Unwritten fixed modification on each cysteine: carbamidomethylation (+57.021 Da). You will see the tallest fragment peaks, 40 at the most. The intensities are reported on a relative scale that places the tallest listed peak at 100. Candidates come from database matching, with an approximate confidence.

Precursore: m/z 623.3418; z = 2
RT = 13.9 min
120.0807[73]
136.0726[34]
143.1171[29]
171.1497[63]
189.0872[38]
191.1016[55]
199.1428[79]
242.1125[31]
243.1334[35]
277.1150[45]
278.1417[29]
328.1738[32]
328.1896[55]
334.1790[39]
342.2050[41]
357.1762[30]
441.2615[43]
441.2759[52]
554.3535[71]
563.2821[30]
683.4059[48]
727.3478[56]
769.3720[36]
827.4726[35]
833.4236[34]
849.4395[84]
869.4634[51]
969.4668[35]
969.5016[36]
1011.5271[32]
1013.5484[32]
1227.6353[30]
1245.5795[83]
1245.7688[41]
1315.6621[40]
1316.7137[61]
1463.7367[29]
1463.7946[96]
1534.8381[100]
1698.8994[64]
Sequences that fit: {"VVELIEEGVSTA": "very likely, 90%"}
Mods: none
Cleavages seen: 7 of 11
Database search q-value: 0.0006
Precursor neutral mass: 1244.669 Da
Residues whose order the peaks leave open: E7-G8, V9-S10, T11-A12
Interpreted peaks:
171.1497  a2
191.1016  y2
199.1428  b2
328.1896  b3
342.2050  int(VEL)
441.2759  b4
554.3535  b5
683.4059  b6
869.4634  b8

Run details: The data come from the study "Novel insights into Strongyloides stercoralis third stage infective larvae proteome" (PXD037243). Organism(s): Strongyloides stercoralis. Digestion enzyme: trypsin. What were the spectra measured on? TripleTOF 5600.